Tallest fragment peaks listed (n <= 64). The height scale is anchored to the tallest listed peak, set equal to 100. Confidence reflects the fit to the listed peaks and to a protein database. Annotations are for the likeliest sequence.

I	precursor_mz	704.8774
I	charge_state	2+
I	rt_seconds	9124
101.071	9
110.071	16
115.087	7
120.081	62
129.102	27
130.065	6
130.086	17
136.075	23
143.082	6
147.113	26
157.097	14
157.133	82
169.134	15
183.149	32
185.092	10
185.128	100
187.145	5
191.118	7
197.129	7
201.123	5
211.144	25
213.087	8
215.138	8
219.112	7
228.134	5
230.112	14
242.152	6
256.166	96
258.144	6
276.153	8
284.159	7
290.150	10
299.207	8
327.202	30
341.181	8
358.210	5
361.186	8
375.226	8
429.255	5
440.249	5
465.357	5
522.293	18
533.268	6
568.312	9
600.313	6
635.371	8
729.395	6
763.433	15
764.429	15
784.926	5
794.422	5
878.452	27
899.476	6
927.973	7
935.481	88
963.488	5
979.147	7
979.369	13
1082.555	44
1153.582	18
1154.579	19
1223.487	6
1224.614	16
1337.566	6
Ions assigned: y1 +K 147.113, y2 +E 276.153, y3 +V 375.226, y4 +F 522.293, y5 +L 635.371, y7 +GA 763.433, y8 +N(deam) 878.452, y9 +G 935.481, y10 +F 1082.555, y11 +A 1153.582, y12 +A 1224.614, b2 +AL 185.128, b3 +A 256.166, b4 +A 327.202, y1-18 129.102, y1-17 130.086, y2-18 258.144, y10-17(2+) 533.268, a2 157.133, a4 299.207, internal AA-28 115.087, internal AA 143.082, internal AF-28 191.118, internal AF 219.112, internal GAL 242.152, internal AAF 290.150, imm F 120.081, y11+i 1154.579
Proposed peptides:
- ALAAFGN(deam)GALFVEK	0.99
PTMs: deamidation on N7
Molecular formula: C66H101N15O19
Theoretical neutral mass: 1407.7398 Da
Precursor error: +0.3 ppm
Intensity explained: 69%
Cleavages seen: 11 of 13
Observed mass: 1407.740 Da

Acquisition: The sample derives from Homo sapiens. Recorded for this sample: method: Q Exactive, LC-MS/MS. Fragmentation method: HCD.